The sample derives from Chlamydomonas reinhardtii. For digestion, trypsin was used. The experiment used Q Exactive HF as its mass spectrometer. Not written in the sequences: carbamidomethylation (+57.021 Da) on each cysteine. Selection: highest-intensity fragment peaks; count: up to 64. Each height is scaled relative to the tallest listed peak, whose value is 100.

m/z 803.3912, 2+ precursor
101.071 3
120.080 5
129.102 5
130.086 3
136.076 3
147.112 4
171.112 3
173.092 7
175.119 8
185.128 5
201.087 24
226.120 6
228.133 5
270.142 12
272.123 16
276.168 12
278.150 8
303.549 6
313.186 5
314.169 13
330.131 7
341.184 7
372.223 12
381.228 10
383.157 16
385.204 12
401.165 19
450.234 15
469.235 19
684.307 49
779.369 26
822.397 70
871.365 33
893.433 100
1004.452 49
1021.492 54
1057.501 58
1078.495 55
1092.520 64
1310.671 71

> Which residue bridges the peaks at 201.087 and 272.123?
They sit 71.036 apart, and that matches alanine (A) (residue mass 71.037).

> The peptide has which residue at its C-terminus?
The residue is lysine (K).

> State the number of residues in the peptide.
Number of residues: 16.

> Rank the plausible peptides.
1. AEAELAQAEAATTAMK (prob. 0.99)

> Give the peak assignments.
147.112 is y1, 278.150 is y2, 450.234 is y4, 822.397 is y8, 893.433 is y9, 1021.492 is y10, 1092.520 is y11, 201.087 is b2, 272.123 is b3, 401.165 is b4, 129.102 is y1-H2O, 130.086 is y1-NH3, 1004.452 is y10-NH3, 383.157 is b4-H2O, 173.092 is a2, 185.128 is int(LA), 313.186 is int(LAQ), 314.169 is int(AEL), 385.204 is int(AELA), 101.071 is Q immonium

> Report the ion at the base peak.
The signal at m/z 893.433 corresponds to y9, namely the last 9 residues (AEAATTAMK), charge 1+.

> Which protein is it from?
valine--tRNA ligase (CHLRE_12g537100v5, A0A2K3D577), residues 1278 to 1293.